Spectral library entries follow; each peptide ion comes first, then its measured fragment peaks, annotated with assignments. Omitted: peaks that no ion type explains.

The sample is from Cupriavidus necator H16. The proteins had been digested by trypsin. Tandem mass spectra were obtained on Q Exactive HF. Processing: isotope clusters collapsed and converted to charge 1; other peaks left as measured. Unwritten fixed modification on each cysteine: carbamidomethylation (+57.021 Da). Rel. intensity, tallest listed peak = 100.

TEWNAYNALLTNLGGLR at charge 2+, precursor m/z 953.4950
102.056 3 imm. E
136.076 11 imm. Y
158.094 7 y1-17
159.092 100 imm. W
175.119 22 y1
186.088 7 internal NA
203.103 21 a2
213.087 4 b2-18
231.098 26 b2
273.137 5 internal WN-28
301.130 26 internal WN
345.224 3 y3
349.153 7 internal NAY
372.167 16 internal WNA
385.224 4 y4-17
399.166 3 b3-18
402.246 15 y4
417.177 9 b3
501.210 3 internal EWNA
514.196 4 b4-17
515.330 5 y5
531.222 5 b4
585.237 4 b5-17
602.260 13 b5
629.375 10 y6
730.424 26 y7
843.506 35 y8
956.588 33 y9
1027.627 26 y10
1141.670 55 y11
1304.740 53 y12
1375.763 22 y13
1489.798 22 y14
Estimated confidence: very high

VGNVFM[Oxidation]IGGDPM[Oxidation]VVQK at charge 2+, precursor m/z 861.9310
101.072 4 imm. Q
120.081 15 imm. F
129.103 17 a2
130.086 9 y1-17
147.113 14 y1
157.098 13 b2
172.072 12 internal GN
186.124 17 internal NV-28
214.119 5 internal NV
228.135 6 internal VQ
243.145 8 a3
245.096 11 internal PM[Oxidation]
247.144 7 internal VF
257.161 13 y2-18
258.145 10 y2-17
271.140 100 b3
275.172 15 y2
295.110 24 internal FM[Oxidation]
342.214 34 a4
344.163 15 internal PM[Oxidation]V
370.207 13 b4
374.241 15 y3
394.178 7 internal VFM[Oxidation]
418.210 8 internal GNVF
600.316 8 b6-64
647.282 6 b6-17
653.396 30 y6-64
664.307 7 b6
717.399 53 y6
882.465 14 y9-64
946.469 33 y9
1059.555 14 y10
1142.593 10 y11-64
1206.564 5 y11
1353.650 8 y12
Estimated confidence: very high

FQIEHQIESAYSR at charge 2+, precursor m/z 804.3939
101.072 4 imm. Q
102.055 3 imm. E
110.072 46 imm. H
120.081 100 imm. F
136.076 11 imm. Y
158.092 6 y1-17
175.119 16 y1
245.125 4 y2-17
248.140 4 a2
249.099 9 internal EH-18
259.109 18 b2-17
262.151 6 y2
266.125 12 internal HQ
267.109 11 internal EH
276.135 99 b2
371.192 3 internal QIE
380.191 4 internal IEH
389.217 10 b3
425.218 4 y3
496.245 3 y4
508.251 6 internal QIEH
518.263 3 b4
583.283 11 y5
655.318 7 b5
712.325 19 y6
783.372 7 b6
825.409 30 y7
935.464 4 y8-18
936.447 5 y8-17
953.466 34 y8
1090.528 35 y9
1219.572 29 y10
1332.642 19 y11
Estimated confidence: very high